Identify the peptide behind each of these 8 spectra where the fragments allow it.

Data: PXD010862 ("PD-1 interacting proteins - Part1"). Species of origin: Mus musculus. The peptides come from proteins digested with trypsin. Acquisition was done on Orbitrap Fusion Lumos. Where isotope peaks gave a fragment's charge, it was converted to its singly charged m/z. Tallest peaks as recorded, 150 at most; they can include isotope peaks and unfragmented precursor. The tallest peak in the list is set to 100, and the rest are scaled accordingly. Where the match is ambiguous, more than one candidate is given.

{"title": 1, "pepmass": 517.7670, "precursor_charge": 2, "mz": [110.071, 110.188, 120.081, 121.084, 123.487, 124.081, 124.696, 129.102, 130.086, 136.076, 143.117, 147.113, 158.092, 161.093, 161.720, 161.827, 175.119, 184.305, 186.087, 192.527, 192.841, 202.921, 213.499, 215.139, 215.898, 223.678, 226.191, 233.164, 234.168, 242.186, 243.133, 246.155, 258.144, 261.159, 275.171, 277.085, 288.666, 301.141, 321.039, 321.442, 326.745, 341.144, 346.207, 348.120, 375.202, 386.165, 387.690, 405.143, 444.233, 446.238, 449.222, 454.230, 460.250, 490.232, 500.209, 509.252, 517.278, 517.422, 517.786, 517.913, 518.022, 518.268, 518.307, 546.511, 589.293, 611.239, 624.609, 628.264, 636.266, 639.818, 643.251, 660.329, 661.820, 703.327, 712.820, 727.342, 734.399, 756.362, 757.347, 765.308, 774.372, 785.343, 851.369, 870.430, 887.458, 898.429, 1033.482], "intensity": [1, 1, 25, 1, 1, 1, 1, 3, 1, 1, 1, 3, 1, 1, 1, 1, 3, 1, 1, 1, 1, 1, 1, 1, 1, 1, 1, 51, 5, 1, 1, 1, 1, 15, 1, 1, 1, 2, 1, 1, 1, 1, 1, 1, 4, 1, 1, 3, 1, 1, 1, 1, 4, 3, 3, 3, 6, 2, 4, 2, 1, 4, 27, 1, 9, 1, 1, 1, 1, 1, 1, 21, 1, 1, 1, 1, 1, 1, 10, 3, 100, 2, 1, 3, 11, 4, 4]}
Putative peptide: FLNAENAQK
Assignment confidence: 0.99
Mods: none
Matched intensity: 74%
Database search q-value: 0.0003
Protein: Ran-specific GTPase-activating protein (Ranbp1, P34022)
Fragment annotation: 120.081 (imm F), 121.084 (imm F 13C), 129.102 (y1-H2O), 130.086 (y1-NH3), 147.113 (y1), 158.092 (internal NA-CO), 186.087 (internal NA), 233.164 (a2), 234.168 (a2 13C), 258.144 (y2-NH3), 261.159 (b2), 275.171 (y2), 346.207 (y3), 375.202 (b3), 386.165 (internal AENA), 387.690 (y7++), 444.233 (y8++), 446.238 (b4), 460.250 (y4), 509.252 (p-NH3++), 589.293 (y5), 660.329 (y6), 756.362 (y7-H2O), 757.347 (y7-NH3), 774.372 (y7), 870.430 (y8-NH3), 887.458 (y8)

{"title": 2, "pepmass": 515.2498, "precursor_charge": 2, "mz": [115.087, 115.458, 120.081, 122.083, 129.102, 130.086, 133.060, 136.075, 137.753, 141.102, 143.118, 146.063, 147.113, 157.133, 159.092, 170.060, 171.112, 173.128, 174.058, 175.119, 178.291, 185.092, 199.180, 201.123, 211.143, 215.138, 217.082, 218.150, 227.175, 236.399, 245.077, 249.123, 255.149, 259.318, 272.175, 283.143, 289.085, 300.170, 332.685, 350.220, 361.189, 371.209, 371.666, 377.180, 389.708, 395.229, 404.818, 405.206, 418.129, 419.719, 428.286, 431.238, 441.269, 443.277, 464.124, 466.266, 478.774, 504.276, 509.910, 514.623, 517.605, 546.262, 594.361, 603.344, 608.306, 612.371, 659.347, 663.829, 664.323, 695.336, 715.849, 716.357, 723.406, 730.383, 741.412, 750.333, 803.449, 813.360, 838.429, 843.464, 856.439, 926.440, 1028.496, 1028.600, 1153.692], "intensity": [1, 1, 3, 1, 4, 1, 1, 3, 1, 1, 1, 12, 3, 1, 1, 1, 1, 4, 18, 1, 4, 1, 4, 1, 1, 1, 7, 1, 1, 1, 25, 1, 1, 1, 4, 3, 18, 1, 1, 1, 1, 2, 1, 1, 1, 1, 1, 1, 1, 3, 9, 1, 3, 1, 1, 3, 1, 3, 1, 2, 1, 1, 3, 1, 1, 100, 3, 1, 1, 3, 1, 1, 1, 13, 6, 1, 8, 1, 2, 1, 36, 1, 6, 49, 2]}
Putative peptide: [Acetyl]-MDEPSPLAK
Assignment confidence: 0.99
Mods: acetylation on the N-terminus
Matched intensity: 63%
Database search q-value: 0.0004
Protein: Acetyl-CoA carboxylase 1 (Acaca, Q5SWU9)
Fragment annotation: 129.102 (y1-H2O), 130.086 (y1-NH3), 146.063 (a1), 147.113 (y1), 174.058 (b1), 185.092 (internal PS), 201.123 (y2-NH3), 211.143 (internal PL), 217.082 (internal DE-CO), 218.150 (y2), 245.077 (internal DE), 289.085 (b2), 371.209 (y7++), 395.229 (internal PSPL), 418.129 (b3), 419.719 (y8-H2O++), 428.286 (y4), 466.266 (internal PSPLA), 594.361 (y6-H2O), 612.371 (y6), 723.406 (y7-H2O), 741.412 (y7), 838.429 (y8-H2O), 856.439 (y8)

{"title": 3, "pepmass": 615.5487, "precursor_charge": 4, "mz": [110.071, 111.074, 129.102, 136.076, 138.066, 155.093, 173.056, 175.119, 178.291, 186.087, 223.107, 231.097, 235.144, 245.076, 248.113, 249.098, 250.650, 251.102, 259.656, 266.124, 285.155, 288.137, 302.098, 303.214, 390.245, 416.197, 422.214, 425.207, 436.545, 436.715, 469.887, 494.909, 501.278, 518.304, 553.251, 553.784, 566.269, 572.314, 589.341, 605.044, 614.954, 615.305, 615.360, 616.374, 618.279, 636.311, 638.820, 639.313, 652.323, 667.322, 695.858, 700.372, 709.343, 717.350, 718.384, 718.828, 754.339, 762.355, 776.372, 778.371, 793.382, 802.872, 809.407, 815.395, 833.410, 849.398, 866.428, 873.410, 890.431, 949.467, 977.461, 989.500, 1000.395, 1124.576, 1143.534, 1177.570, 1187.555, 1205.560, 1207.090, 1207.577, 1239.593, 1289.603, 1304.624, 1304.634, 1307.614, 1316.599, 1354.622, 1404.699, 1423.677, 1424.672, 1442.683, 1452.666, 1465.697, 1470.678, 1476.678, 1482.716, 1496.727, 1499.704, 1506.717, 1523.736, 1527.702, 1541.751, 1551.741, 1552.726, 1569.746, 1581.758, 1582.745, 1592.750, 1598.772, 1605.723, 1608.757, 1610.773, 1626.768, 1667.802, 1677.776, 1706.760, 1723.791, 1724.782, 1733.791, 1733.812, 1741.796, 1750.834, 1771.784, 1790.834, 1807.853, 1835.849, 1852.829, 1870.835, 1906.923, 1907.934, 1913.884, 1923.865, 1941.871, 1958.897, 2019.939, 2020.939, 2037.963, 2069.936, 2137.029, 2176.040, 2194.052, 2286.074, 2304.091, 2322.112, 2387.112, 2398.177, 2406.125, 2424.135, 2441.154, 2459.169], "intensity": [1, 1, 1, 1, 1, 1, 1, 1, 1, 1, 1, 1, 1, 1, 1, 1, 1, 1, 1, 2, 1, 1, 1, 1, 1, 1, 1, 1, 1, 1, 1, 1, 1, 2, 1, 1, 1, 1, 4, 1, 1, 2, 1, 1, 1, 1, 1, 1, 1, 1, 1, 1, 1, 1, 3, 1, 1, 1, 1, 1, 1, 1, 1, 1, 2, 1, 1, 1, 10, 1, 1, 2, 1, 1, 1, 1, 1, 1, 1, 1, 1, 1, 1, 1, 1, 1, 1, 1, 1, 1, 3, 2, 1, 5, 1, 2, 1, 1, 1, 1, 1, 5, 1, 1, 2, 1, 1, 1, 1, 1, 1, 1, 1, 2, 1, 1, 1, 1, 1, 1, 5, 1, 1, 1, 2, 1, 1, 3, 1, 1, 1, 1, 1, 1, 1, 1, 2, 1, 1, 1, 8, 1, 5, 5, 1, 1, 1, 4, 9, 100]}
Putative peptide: LKEEFQHAM[Oxidation]GGVPDWAEAGSKR
Assignment confidence: 0.55
Fragment annotation: 110.071 (imm H), 111.074 (imm H 13C), 175.119 (y1), 250.650 (y5-H2O++), 259.656 (y5++), 303.214 (y2), 390.245 (y3), 501.278 (y5-NH3), 518.304 (y5), 700.372 (y7-H2O), 718.384 (y7), 762.355 (b21+++), 1187.555 (b10), 1423.677 (b13-NH3), 1476.678 (y14), 1723.791 (b15-H2O), 1724.782 (b15-H2O 13C), 1741.796 (b15), 1913.884 (a17), 1923.865 (b17-H2O), 1941.871 (b17), 2069.936 (b19), 2459.169 (p)

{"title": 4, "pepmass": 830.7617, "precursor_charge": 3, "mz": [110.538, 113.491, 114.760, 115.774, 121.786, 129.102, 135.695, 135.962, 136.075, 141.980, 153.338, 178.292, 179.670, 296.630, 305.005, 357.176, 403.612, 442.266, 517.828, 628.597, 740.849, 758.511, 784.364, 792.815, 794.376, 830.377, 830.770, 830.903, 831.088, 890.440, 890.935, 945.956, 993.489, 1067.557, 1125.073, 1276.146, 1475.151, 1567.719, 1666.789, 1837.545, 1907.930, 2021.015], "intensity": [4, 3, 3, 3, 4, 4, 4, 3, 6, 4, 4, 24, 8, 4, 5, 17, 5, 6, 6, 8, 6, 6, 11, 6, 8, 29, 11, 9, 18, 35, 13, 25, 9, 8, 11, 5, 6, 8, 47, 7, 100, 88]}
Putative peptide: LENLLQLVSAEDFEKEKEEAR
Assignment confidence: 0.90
Mods: none
Matched intensity: 61%
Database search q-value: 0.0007
Fragment annotation: 357.176 (b3), 740.849 (y12++), 784.364 (y13++), 890.440 (y15++), 890.935 (y15++ 13C), 945.956 (y16-NH3++), 1067.557 (y18++), 1567.719 (y13), 1666.789 (y14), 1907.930 (y16), 2021.015 (y17)

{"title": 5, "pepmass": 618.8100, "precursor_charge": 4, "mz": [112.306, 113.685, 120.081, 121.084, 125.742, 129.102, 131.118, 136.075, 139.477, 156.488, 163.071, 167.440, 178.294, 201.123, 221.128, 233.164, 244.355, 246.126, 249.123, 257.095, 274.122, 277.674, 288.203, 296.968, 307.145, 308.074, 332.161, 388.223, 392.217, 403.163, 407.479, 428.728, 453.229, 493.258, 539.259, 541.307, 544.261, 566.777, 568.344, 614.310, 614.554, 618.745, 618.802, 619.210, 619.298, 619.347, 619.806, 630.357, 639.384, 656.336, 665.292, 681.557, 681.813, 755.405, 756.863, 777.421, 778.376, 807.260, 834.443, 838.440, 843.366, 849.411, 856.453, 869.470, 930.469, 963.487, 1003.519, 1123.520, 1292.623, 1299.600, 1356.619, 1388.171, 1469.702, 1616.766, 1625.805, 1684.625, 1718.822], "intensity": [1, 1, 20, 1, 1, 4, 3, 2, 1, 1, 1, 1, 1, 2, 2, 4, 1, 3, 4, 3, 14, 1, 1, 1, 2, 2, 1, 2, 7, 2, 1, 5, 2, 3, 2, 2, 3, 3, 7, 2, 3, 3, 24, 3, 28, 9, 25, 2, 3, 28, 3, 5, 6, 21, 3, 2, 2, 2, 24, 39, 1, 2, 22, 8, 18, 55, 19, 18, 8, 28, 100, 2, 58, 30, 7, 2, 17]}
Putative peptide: RLAAEDVTFIGPDTHAIQAM[Oxidation]GDK
Assignment confidence: 0.99
Mods: oxidation on M20
Matched intensity: 55%
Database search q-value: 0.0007
Protein: Propionyl-CoA carboxylase alpha chain, mitochondrial (Pcca, Q91ZA3)
Fragment annotation: 120.081 (imm F), 121.084 (imm F 13C), 129.102 (y1-H2O), 201.123 (internal VT), 221.128 (internal TF-CO), 249.123 (internal TF), 428.728 (b8++), 493.258 (b9-H2O++), 541.307 (b5), 544.261 (y10++), 614.310 (p-H2O++++), 614.554 (p-NH3++++), 656.336 (b6), 665.292 (y6), 755.405 (b7), 778.376 (y7), 838.440 (b8-H2O), 849.411 (y8), 856.453 (b8), 1003.519 (b9), 1292.623 (y13-CH4SO), 1299.600 (y12), 1356.619 (y13), 1469.702 (y14), 1616.766 (y15)

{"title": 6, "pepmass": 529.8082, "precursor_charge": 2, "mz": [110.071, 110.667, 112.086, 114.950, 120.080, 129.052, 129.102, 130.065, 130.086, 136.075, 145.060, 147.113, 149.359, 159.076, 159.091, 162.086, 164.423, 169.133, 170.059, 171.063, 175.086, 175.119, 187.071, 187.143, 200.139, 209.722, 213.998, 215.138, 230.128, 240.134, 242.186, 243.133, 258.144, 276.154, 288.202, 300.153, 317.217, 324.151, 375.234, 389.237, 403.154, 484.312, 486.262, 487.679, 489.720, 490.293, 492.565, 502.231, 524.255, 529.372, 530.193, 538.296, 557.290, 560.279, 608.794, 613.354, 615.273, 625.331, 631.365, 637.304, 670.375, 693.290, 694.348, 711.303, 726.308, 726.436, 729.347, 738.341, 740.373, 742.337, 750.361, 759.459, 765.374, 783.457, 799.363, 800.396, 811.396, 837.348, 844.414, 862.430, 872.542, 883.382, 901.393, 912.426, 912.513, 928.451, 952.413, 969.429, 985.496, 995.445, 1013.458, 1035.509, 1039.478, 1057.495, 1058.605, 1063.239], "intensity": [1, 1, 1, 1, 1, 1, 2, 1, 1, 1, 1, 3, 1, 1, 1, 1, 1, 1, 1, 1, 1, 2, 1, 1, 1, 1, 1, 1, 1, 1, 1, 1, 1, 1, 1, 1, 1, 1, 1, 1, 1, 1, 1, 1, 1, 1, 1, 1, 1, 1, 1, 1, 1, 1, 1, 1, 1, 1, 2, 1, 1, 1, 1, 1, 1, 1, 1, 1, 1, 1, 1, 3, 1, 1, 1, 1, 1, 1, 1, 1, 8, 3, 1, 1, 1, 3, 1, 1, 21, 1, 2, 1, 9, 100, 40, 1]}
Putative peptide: GELKELLEK
Assignment confidence: 0.90
Mods: none
Matched intensity: 28%
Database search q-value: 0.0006
Protein: Filaggrin-2 (FLG2, Q5D862)
Fragment annotation: 129.102 (y1-H2O), 130.086 (y1-NH3), 147.113 (y1), 159.076 (a2), 187.071 (b2), 258.144 (y2-H2O), 276.154 (y2), 300.153 (b3), 389.237 (y3), 484.312 (y4-H2O), 557.290 (b5), 613.354 (y5-H2O), 631.365 (y5), 670.375 (b6), 759.459 (y6), 783.457 (b7), 872.542 (y7), 1058.605 (p)

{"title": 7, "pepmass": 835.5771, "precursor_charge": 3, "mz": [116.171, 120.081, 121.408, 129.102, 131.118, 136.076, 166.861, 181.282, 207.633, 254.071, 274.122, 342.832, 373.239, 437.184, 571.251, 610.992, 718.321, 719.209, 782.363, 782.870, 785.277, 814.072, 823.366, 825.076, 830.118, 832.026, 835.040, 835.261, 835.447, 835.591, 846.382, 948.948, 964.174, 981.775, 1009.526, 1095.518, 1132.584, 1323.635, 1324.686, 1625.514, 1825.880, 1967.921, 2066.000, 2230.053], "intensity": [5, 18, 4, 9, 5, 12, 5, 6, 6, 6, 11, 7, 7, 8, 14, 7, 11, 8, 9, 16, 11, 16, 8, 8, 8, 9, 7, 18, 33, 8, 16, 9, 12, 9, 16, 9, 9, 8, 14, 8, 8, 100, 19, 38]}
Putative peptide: not identified

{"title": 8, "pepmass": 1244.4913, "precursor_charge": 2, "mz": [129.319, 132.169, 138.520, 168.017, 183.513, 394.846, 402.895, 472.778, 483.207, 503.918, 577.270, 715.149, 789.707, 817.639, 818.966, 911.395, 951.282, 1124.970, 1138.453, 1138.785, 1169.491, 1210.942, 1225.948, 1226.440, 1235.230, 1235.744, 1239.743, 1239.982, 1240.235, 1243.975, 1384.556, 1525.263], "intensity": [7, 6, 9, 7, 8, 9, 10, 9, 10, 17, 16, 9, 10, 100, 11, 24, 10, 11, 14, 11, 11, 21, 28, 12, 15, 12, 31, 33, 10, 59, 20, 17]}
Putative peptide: no peptide assigned